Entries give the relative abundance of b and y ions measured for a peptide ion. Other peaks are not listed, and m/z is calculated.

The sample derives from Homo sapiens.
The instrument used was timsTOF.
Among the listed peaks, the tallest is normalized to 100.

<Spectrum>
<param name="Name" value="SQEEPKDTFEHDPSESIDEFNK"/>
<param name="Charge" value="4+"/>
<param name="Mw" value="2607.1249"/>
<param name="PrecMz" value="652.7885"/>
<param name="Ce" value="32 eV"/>
<mz>261.156 345.140 383.193 408.224 426.709 474.183 537.267 571.236 583.272 652.294 722.305 765.378 770.831 814.347 814.358 852.410 878.868 915.405 922.384 955.408 981.452 1036.440 1062.474 1067.982 1068.484 1100.961 1165.537 1191.516 1280.564 1443.602</mz>
<I>38 52 93 17 83 58 41 40 34 100 25 40 35 42 40 40 72 60 61 27 26 27 23 21 30 73 15 31 30 26</I>
<ion>"y2" "b3" "y6^2" "y3" "y7^2" "b4" "y4" "b5" "y10^2" "y5" "b12^2" "y6" "b13^2" "b14^2" "b7" "y7" "b15^2" "b8" "b16^2" "y16^2" "y8" "b18^2" "b9" "y18^2" "y9" "b19^2" "y10" "b10" "y11" "b12"</ion>
</Spectrum>

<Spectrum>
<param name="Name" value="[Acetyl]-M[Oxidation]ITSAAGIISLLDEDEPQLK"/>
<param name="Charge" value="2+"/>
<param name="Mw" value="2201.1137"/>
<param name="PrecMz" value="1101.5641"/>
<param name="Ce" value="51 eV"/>
<mz>404.185 485.308 562.254 614.351 633.291 690.313 729.378 803.397 973.447 1003.513 1399.731 1569.837</mz>
<I>80 60 69 99 36 89 32 54 54 57 89 100</I>
<ion>"b3" "y4" "b5" "y5" "b6" "b7" "y6" "b8" "y8" "b10" "y12" "y14"</ion>
</Spectrum>

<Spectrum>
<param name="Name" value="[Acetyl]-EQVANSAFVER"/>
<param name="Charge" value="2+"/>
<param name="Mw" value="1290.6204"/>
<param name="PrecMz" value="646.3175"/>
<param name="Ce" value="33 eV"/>
<mz>300.119 304.162 399.187 403.230 470.225 550.298 584.267 621.336 671.299 708.367 822.410 893.448 992.516</mz>
<I>52 6 35 25 16 18 12 13 11 17 38 100 33</I>
<ion>"b2" "y2" "b3" "y3" "b4" "y4" "b5" "y5" "b6" "y6" "y7" "y8" "y9"</ion>
</Spectrum>

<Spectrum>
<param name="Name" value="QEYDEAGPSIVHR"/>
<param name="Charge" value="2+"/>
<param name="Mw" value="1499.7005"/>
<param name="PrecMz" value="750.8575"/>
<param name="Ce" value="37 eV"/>
<mz>258.108 312.178 411.246 421.172 524.330 536.199 611.362 708.415 736.278 765.437 793.300 836.474 890.353 965.516 977.385 1080.543 1090.469 1189.537 1243.607 1326.596</mz>
<I>2 69 100 2 15 2 17 90 1 97 1 2 2 1 1 1 1 1 1 4</I>
<ion>"b2" "y2" "y3" "b3" "y4" "b4" "y5" "y6" "b6" "y7" "b7" "y8" "b8" "y9" "b9" "y10" "b10" "b11" "y11" "b12"</ion>
</Spectrum>

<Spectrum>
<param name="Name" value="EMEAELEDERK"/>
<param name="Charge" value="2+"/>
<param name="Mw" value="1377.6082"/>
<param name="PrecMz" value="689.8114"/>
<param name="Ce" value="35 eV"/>
<mz>261.090 303.214 390.133 432.257 461.170 547.283 590.213 676.326 703.297 789.410 918.453 989.490 1076.409 1118.532</mz>
<I>28 29 10 38 33 73 100 57 30 27 54 41 15 30</I>
<ion>"b2" "y2" "b3" "y3" "b4" "y4" "b5" "y5" "b6" "y6" "y7" "y8" "b9" "y9"</ion>
</Spectrum>

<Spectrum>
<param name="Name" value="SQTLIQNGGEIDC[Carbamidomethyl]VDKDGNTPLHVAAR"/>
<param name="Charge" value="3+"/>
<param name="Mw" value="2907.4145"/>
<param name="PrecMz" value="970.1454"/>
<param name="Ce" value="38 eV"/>
<mz>317.146 317.193 430.230 543.314 671.372 697.363 785.415 826.912 842.437 884.426 937.433 978.548 1035.569 1062.511 1073.490 1119.532 1141.585 1178.558 1183.561 1240.103 1296.645 1347.169</mz>
<I>57 26 30 74 29 100 34 34 21 97 51 21 24 60 34 34 72 39 56 52 52 76</I>
<ion>"b3" "y3" "b4" "b5" "b6" "y13^2" "b7" "y15^2" "b8" "y16^2" "b17^2" "y9" "y10" "y20^2" "b20^2" "y21^2" "b11" "b22^2" "y22^2" "y23^2" "y24^2" "y25^2"</ion>
</Spectrum>

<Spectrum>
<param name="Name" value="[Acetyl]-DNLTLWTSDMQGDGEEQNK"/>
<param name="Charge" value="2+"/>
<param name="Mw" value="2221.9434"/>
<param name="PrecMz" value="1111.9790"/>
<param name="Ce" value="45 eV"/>
<mz>261.156 272.088 385.172 389.214 486.219 518.257 599.304 704.321 785.383 819.348 876.369 886.430 1004.428 1135.468 1219.530 1337.527 1438.575 1624.654</mz>
<I>55 40 23 29 100 34 28 21 25 32 49 33 34 91 27 20 21 42</I>
<ion>"y2" "b2" "b3" "y3" "b4" "y4" "b5" "y6" "b6" "y7" "y8" "b7" "y9" "y10" "b10" "y12" "y13" "y14"</ion>
</Spectrum>